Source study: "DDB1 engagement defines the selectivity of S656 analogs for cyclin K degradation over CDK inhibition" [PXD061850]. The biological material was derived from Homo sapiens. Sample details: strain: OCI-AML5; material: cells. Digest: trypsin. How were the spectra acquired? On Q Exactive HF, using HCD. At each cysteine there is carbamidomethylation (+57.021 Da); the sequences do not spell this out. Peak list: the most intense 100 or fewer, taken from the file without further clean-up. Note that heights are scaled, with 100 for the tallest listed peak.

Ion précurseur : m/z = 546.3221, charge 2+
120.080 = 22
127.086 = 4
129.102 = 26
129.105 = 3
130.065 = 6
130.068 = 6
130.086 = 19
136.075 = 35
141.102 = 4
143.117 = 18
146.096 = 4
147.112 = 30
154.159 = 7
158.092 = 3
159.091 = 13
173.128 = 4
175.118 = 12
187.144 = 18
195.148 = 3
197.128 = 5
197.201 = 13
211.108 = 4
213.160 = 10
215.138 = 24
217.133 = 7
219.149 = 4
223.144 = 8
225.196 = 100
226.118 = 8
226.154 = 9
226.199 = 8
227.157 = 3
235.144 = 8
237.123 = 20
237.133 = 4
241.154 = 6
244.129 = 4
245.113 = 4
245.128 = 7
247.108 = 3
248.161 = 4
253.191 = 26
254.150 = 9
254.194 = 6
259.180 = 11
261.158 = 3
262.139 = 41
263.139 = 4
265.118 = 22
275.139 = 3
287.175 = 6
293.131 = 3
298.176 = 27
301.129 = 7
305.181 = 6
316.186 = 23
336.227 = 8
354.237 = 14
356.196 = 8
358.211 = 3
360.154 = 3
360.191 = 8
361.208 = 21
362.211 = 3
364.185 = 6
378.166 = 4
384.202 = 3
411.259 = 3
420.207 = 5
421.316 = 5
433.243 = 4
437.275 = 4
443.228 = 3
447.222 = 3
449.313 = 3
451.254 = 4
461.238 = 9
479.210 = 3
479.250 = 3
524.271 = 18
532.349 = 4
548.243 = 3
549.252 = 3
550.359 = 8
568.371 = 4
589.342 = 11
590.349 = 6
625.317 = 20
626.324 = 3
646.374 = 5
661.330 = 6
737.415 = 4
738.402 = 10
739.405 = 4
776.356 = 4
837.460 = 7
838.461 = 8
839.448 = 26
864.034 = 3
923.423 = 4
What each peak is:
- y1+ +K, 147.11
- y2+ +D, 262.14
- y3+ +V, 361.21
- y4+ +Y, 524.27
- y5+ +T, 625.32
- y6+ +L, 738.40
- y7+ +T, 839.45
- b2+ +(+26)-IL, 253.19
- b3+ +T, 354.24
- b5+ +LT, 568.37
- y1-H2O+, 129.10
- y1-NH3+, 130.09
- y2-H2O+, 244.13
- y2-NH3+, 245.11
- b3-H2O+, 336.23
- b4-H2O+, 449.31
- b5-H2O+, 550.36
- a2+, 225.20
- int. LT-CO, 187.14
- int. LT-H2O, 197.13
- int. LT, 215.14
- int. YV-CO, 235.14
- int. TY-CO, 237.12
- int. TY-H2O, 247.11
- int. YV, 263.14
- int. TY, 265.12
- int. TLT-H2O, 298.18
- int. TLT, 316.19
- int. TYV, 364.19
- int. YVD, 378.17
- int. TYVD, 479.21
- int. TLTY, 479.25
- imm(Y), 136.08
- a2+ iso1, 226.20
- b2+ iso1, 254.19
- y3+ iso1, 362.21
- y5+ iso1, 626.32
- y6+ iso1, 739.41
Proposed peptide: (+26)-ILTLTYVDK
Est. probability: 90%
Modified residues: an acetaldehyde adduct on the N-terminus
Calculated monoisotopic mass: 1090.6274 Da
Error: +2.0 ppm
Intensity explained: 62%
Bond coverage: 7 of 8
Source protein: Signal recognition particle receptor subunit alpha (SRPRA, P08240)
Residues: 73-81
Species: Homo sapiens
Precursor neutral mass: 1090.630 Da